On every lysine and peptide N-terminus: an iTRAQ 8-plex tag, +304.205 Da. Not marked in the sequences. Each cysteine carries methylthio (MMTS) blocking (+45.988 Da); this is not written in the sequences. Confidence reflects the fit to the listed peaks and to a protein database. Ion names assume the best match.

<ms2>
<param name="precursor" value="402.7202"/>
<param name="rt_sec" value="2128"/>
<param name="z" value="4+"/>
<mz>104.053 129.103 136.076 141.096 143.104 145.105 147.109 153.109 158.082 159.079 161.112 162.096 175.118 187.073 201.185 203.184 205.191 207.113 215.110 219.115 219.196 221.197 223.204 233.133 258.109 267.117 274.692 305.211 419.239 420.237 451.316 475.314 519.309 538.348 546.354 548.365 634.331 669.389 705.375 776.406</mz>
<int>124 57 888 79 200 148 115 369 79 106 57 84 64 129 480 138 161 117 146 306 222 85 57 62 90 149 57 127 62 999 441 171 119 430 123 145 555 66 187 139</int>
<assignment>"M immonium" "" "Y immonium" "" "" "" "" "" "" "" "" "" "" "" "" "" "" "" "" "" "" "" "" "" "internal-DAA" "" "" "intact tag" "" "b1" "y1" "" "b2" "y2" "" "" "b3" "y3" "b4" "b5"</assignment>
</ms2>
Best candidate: DVDAAYMSK
Confidence in the match: 99%
Mods: only the fixed ones | Formula: C56[13C]14H114N16[15N]2O22S | Calculated mass: 1606.8486 Da | Mass error: +1.9 ppm | Bonds covered: 8 of 8 | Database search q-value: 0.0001 | From protein: Keratin, type II cytoskeletal 7 (KRT7, P08729) | Species: Homo sapiens | Measured neutral mass: 1606.852 Da | Order taken from the database: none

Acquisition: Species sampled: Homo sapiens. The sample: strain: Calu-3; material: cells. The enzyme used for digestion was trypsin. Tandem mass spectra were obtained on TripleTOF 5600.